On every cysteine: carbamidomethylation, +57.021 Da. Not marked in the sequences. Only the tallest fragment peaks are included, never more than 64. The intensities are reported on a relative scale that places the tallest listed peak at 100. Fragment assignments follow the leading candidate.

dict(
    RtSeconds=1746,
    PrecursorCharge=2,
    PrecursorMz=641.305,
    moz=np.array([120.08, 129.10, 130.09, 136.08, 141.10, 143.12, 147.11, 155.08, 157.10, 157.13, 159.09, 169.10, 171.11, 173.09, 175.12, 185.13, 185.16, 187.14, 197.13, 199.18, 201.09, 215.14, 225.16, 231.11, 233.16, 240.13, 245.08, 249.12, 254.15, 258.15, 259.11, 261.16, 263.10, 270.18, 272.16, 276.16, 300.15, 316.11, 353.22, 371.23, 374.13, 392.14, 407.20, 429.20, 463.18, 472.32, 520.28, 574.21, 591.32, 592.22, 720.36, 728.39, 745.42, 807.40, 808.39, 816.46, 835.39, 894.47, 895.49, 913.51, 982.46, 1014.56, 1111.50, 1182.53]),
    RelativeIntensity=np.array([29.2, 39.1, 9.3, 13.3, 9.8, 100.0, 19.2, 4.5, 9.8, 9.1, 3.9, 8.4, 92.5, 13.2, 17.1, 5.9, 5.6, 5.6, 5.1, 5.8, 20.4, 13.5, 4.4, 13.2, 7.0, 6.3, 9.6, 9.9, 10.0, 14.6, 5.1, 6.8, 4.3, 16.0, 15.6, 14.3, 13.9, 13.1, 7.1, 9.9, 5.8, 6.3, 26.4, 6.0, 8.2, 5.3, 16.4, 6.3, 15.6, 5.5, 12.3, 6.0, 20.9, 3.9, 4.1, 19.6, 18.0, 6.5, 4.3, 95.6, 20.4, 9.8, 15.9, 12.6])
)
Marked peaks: 147.11 is y1 +K; 276.16 is y2 +E; 407.20 is y3 +M; 520.28 is y4 +L; 591.32 is y5 +A; 720.36 is y6 +E; 835.39 is y7 +D; 982.46 is y8 +F; 1111.50 is y9 +E; 1182.53 is y10 +A; 171.11 is b2 +VA; 300.15 is b3 +E; 129.10 is y1-H2O; 130.09 is y1-NH3; 258.15 is y2-H2O; 143.12 is a2; 272.16 is a3; 157.13 is internal AL-CO; 173.09 is internal AE-CO; 185.13 is internal AL; 201.09 is internal AE; 245.08 is internal DE; 263.10 is internal FD; 316.11 is internal DEA; 392.14 is internal EFD; 429.20 is internal DEAL; 463.18 is internal AEFD; 120.08 is immonium F
Best candidate: VAEFDEALMEK
Certainty: firm
Cleavages seen: 10 of 10; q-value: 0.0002; Neutral mass: 1280.595 Da; Residues the ladder does not order: none

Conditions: The proteins were cleaved with trypsin. MS/MS on Q Exactive HF, fragmentation by HCD.